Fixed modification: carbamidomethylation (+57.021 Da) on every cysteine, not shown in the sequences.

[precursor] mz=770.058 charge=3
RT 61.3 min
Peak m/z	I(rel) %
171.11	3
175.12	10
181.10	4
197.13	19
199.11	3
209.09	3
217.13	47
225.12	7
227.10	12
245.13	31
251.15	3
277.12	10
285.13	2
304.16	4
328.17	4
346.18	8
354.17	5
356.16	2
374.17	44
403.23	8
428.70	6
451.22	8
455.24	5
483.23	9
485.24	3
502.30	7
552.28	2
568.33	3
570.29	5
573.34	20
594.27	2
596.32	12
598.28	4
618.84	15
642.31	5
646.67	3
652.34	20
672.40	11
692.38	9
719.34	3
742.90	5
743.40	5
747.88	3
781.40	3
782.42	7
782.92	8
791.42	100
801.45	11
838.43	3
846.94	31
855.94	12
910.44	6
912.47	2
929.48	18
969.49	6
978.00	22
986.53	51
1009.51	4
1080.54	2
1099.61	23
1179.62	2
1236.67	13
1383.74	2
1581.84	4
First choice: [-17.0265]-QIEPFEPTFHLGQEVAVVER
Confidence: 0.99
Modified residues: cyclisation to pyroglutamate on the N-terminus; Chemical formula: C106H158N26O32; Calculated monoisotopic mass: 2307.1535 Da; Intensity explained: 94%; Cleavages seen: 17 of 19; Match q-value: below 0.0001; Protein match: Ferredoxin--NADP reductase 2 (H16_A2592, Q0K8J6); Order taken from the database: Q1-I2, G12-Q13
Explained peaks: 171.11 -> internal LG, 175.12 -> y1, 181.10 -> internal PT-18, 197.13 -> a2, 199.11 -> internal PT, 209.09 -> internal EP-18, 217.13 -> internal PF-28, 225.12 -> b2, 227.10 -> internal EP, 245.13 -> internal PF, 251.15 -> internal HL, 277.12 -> internal FE, 285.13 -> internal FH, 304.16 -> y2, 328.17 -> internal PTF-18, 346.18 -> internal PTF, 354.17 -> b3, 356.16 -> internal EPF-18, 374.17 -> internal EPF, 403.23 -> y3, 451.22 -> b4, 455.24 -> internal FHLG, 483.23 -> internal PTFH, 502.30 -> y4, 570.29 -> a5, 573.34 -> y5, 596.32 -> internal PTFHL, 598.28 -> b5, 618.84 -> y11(2+), 652.34 -> y17(3+), 672.40 -> y6, 692.38 -> y12(2+), 719.34 -> internal PFEPTF, 742.90 -> y13(2+), 743.40 -> y13(2+) isotope, 782.42 -> y14-18(2+), 782.92 -> y14-17(2+), 791.42 -> y14(2+), 801.45 -> y7, 846.94 -> y15-18(2+), 855.94 -> y15(2+), 912.47 -> y8-17, 929.48 -> y16(2+), 969.49 -> y9-17, 978.00 -> y17(2+), 986.53 -> y9, 1099.61 -> y10, 1236.67 -> y11, 1383.74 -> y12, 1581.84 -> y14

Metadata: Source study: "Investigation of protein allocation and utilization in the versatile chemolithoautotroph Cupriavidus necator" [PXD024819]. The origin of the sample is Cupriavidus necator H16. Recorded for this sample: strain: H16 (DSM 428); genome: GCA_000009285.2; material: whole cells; setting: chemostat steady state; medium: minimal medium, ammonium limitation (fructose carbon source); dilution rate: 0.20 per hour. Proteolysis: trypsin. Instrument: Q Exactive HF (fragmentation by HCD).